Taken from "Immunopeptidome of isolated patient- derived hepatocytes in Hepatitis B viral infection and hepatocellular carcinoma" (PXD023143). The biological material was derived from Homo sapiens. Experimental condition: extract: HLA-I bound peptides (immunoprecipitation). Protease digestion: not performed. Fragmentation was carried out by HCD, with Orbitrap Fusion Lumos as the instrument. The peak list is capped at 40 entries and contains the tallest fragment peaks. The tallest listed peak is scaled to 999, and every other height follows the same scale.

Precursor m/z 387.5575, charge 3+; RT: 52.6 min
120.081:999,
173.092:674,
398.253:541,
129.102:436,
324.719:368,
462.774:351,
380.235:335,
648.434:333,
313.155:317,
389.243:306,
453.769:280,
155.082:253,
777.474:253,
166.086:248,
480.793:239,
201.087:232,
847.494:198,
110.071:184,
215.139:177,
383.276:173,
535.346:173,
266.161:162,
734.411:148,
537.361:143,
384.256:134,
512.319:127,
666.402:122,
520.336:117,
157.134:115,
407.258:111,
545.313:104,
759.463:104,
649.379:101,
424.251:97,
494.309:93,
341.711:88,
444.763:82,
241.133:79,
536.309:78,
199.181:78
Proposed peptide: AELLRHKFF
Assignment confidence: firm
Molecular formula: C56H85N15O12
Precursor mass error: +0.4 ppm
Species: Homo sapiens
Measured neutral mass: 1159.651 Da
Ion assignments: 110.071 (H immonium), 120.081 (F immonium), 166.086 (y1), 173.092 (a2), 201.087 (b2), 313.155 (y2), 383.276 (int(LLR)), 424.251 (y6++), 480.793 (y7++), 512.319 (int(ELLR)), 520.336 (int(LLRH)), 535.346 (int(LRHK)), 536.309 (y8-H2O++), 545.313 (y8++), 734.411 (y5), 847.494 (y6)